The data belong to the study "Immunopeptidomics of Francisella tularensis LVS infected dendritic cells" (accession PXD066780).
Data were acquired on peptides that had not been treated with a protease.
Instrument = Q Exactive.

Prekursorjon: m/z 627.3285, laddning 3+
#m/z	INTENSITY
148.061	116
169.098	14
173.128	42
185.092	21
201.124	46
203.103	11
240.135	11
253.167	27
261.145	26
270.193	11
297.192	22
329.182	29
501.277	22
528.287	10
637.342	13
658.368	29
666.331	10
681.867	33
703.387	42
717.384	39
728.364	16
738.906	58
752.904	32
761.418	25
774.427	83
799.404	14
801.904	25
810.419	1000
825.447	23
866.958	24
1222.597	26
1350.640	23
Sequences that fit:
* LRQPYYATRVNAADIE (90%)
PTMs: none; Molecular formula: C83H130N24O26; Monoisotopic mass: 1878.9588 Da; Share of listed intensity explained: 72%; Backbone bonds with an ion: 7 of 15; Protein's organism: Mus musculus; Observed mass: 1878.964 Da
Peak annotations:
810.419: b14(2+)
148.061: y1
717.384: b12(2+)
681.867: b11(2+)
752.904: b13(2+)
658.368: b5
253.167: b2-17
1222.597: y11
261.145: y2
801.904: b14-17(2+)
866.958: b15(2+)
270.193: b2